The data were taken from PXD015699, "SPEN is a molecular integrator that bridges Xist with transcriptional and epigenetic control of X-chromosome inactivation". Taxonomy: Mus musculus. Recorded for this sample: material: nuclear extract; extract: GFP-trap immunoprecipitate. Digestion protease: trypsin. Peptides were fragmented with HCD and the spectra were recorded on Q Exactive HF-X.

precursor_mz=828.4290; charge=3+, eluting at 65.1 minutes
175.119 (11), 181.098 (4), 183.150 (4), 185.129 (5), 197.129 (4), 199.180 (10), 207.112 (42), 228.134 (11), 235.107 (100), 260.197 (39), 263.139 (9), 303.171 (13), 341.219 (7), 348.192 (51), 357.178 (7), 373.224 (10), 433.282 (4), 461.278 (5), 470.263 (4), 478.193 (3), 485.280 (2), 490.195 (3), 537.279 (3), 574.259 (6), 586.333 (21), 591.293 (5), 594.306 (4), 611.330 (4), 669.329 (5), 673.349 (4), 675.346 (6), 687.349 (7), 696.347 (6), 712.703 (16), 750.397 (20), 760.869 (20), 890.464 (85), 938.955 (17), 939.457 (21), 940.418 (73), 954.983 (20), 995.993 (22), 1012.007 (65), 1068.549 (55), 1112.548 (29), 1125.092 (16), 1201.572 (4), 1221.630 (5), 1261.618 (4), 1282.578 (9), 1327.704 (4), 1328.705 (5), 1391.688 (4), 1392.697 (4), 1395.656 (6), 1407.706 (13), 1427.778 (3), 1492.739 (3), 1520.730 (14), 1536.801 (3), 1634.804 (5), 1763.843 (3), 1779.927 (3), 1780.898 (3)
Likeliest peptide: YAILNEPFKGEMNRGNFLEIK
Estimated probability: 0.90
Mods: none
Molecular formula: C113H175N29O32S
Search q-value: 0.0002
Protein: Chromodomain-helicase-DNA-binding protein 4 (Chd4, Q6PDQ2)
Residues: 1761-1781
Residues the ladder does not order: Y1-A2, P7-K9, G10-E11, M12-E19, I20-K21
Peak assignments: 185.129 -> int AI; 207.112 -> a2; 228.134 -> int LN; 235.107 -> b2; 260.197 -> y2; 341.219 -> int ILN; 348.192 -> b3; 357.178 -> int LNE; 373.224 -> int PFK; 433.282 -> a4; 461.278 -> b4; 470.263 -> int ILNE; 611.330 -> y10++; 712.703 -> y18+++; 750.397 -> y19+++; 890.464 -> y15++; 954.983 -> y16++; 1012.007 -> y17++; 1068.549 -> y18++; 1112.548 -> b19++; 1125.092 -> y19++; 1221.630 -> y10; 1407.706 -> y12; 1779.927 -> y15